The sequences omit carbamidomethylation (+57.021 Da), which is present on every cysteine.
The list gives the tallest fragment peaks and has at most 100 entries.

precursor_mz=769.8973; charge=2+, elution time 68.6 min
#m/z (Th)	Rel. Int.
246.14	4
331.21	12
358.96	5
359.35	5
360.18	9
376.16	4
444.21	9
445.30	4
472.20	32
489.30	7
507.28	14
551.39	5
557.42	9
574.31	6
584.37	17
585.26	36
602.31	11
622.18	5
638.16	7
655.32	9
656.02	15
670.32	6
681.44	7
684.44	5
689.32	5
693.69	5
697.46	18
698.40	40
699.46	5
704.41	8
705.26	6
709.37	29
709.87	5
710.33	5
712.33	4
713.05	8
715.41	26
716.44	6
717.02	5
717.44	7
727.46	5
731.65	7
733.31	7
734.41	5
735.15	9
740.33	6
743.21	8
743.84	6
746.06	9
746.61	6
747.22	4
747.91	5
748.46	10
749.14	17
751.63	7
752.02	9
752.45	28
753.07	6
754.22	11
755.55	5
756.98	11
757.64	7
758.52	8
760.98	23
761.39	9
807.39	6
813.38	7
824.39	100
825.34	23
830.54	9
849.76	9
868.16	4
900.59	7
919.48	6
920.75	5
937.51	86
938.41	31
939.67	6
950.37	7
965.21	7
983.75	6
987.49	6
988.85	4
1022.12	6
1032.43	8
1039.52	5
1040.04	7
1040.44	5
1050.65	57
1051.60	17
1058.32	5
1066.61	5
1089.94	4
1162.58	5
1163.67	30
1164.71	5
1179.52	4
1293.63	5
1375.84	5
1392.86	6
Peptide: GNGFLLLDSDFNVK (prob. 0.99)
Mods: none; Precursor error: +1.6 ppm; Explained intensity: 60%; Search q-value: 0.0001; Neutral mass: 1537.780 Da
Explained peaks:
mz,ion
246.14,y2
360.18,y3
376.16,b4
472.20,b5-NH3
507.28,y4
574.31,a6
584.37,b6-H2O
585.26,b6-NH3
602.31,b6
656.02,y11^2+
697.46,b7-H2O
698.40,b7-NH3
699.46,b7-NH3 isotope
709.37,y6
715.41,b7
716.44,b7 isotope
760.98,precursor-H2O^2+
807.39,y7-NH3
813.38,b8-NH3
824.39,y7
825.34,y7 isotope
830.54,b8
919.48,y8-H2O
937.51,y8
938.41,y8 isotope
1032.43,b10
1050.65,y9
1051.60,y9 isotope
1162.58,b11-NH3
1163.67,y10
1164.71,y10 isotope
1179.52,b11
1293.63,b12

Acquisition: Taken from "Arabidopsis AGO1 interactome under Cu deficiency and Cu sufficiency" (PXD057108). organism=Arabidopsis thaliana. The sample: strain: Col-0; material: seedlings; time: 12 days growth; extract: Strep-Tactin affinity purification of TST-AGO1 complexes. Protease for the digest: trypsin. Fragmentation was carried out by CID, with Orbitrap Fusion as the instrument. Low-resolution MS/MS; allow 0.5 m/z on fragment masses.